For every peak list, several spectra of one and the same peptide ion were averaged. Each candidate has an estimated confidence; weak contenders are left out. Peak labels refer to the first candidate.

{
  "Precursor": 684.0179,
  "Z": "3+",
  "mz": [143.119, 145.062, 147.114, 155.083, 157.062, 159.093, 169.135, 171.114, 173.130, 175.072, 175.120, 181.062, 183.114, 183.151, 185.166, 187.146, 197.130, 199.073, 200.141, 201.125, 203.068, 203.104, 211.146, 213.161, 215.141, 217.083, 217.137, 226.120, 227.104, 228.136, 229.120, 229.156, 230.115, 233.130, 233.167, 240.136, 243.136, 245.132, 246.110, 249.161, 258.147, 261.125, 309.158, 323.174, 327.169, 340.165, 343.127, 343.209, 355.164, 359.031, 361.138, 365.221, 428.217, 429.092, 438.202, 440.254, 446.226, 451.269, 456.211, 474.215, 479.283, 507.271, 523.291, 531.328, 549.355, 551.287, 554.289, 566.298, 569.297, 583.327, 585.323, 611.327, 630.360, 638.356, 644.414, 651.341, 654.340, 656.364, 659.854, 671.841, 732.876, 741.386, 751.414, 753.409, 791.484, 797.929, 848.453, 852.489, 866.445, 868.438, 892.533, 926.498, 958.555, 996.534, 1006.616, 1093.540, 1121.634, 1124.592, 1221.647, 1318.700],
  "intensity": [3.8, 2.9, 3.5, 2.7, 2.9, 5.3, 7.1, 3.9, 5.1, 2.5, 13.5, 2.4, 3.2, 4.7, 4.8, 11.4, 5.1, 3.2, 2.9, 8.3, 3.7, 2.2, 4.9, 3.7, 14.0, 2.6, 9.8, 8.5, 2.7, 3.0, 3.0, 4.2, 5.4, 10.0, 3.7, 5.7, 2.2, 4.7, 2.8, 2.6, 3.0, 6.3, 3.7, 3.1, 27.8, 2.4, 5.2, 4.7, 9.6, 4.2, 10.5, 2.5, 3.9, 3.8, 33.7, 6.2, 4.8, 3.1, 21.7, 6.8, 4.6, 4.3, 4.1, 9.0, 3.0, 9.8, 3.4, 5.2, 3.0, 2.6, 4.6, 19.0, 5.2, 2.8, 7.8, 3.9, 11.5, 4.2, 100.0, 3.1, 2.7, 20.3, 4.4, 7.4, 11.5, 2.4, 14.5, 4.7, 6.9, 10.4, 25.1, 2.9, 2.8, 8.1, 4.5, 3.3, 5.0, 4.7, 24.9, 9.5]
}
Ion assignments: 145.062 is internal SG, 173.130 is internal VT-CO, 175.120 is y1, 181.062 is b2-H2O, 183.114 is internal VT-H2O, 187.146 is internal TI-CO, 197.130 is internal TI-H2O, 199.073 is b2, 201.125 is internal VT, 215.141 is internal TI, 226.120 is internal PQ, 233.130 is internal YP-CO, 240.136 is internal GVT-H2O, 258.147 is internal GVT, 261.125 is internal YP, 323.174 is internal PPQ, 327.169 is a4, 355.164 is b4, 428.217 is a5, 438.202 is b5-H2O, 451.269 is internal PPQK, 456.211 is b5, 507.271 is y4, 551.287 is b6-H2O, 554.289 is y9-NH3^2, 566.298 is internal PPQKD, 569.297 is b6, 611.327 is y10^2, 651.341 is y11-NH3^2, 654.340 is y5, 659.854 is y11^2, 732.876 is y12-NH3^2, 741.386 is y12^2, 753.409 is y6, 797.929 is y13^2, 848.453 is y14^2, 868.438 is y7, 996.534 is y8, 1124.592 is y9, 1221.647 is y10, 1318.700 is y11
Candidates, best first:
1. Q(pyro)SGVTIYPPQKDVFNAFR	0.99
Chemical formula: C95H140N24O27 | Bond coverage: 13 of 17 | Protein match: Uracil-DNA glycosylase (ung, P12295) | Species: Escherichia coli | Stretches of unproven order: Q1-S2, G3-V4, N15-F17

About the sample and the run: organism=Escherichia coli. The spectra were recorded with HCD fragmentation.